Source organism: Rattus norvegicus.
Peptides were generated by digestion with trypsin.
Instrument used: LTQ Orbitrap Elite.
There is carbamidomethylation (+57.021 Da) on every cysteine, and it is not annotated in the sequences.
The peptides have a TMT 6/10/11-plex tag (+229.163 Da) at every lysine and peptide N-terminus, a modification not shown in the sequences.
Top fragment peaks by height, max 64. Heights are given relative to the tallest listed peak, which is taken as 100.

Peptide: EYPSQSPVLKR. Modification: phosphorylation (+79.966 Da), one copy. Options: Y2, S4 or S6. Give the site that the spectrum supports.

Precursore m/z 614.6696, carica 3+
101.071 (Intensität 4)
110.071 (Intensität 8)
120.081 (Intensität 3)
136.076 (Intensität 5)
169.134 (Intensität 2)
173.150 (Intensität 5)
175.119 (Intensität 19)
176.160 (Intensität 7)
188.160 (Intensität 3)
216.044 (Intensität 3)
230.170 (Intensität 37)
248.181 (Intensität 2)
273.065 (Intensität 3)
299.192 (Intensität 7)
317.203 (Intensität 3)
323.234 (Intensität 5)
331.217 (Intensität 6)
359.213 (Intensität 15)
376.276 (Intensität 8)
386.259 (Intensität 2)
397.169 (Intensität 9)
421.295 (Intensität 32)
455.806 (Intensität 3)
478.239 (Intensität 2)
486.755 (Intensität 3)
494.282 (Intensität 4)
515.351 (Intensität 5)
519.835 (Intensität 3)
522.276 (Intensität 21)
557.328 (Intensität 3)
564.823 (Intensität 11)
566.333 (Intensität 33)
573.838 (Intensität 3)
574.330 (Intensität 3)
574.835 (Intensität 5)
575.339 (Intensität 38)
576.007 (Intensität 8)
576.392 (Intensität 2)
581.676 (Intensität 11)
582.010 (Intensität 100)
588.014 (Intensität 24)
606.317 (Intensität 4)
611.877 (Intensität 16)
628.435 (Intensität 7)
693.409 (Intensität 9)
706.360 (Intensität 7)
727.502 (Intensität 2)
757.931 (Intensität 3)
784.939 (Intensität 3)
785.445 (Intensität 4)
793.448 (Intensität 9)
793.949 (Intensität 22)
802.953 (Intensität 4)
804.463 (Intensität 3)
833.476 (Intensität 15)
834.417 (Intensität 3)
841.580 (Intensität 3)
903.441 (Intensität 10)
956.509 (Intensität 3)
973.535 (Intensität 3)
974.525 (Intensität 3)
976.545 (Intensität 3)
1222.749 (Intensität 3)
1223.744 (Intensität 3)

Placement on S6 fits b4 at 706.360 and b5 at 834.417; placement on S4 does not. The observation of b2 at 522.276, b4 at 706.360 and b5 at 834.417 is consistent with S6 and inconsistent with Y2. The modification resides on S6; written in full, EYPSQS[Phospho]PVLKR.

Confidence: 99%
Fragment ions: 175.119 (y1), 323.234 (y3 2+), 841.580 (y5), 421.295 (y5 2+), 359.213 (b1), 522.276 (b2), 706.360 (b4), 834.417 (b5), 515.351 (y2-NH3), 628.435 (y3-NH3), 727.502 (y4-NH3), 455.806 (y6-H3PO4 2+), 519.835 (y7-H3PO4 2+), 1222.749 (y9-H3PO4), 611.877 (y9-H3PO4 2+), 693.409 (y10-H3PO4 2+), 903.441 (b6-H3PO4), 331.217 (a1), 494.282 (a2), 582.010 (parent-H3PO4 3+), 101.071 (Imm-Q), 136.076 (Imm-Y), 230.170 (whole tag), 1223.744 (y9-H3PO4 isotope)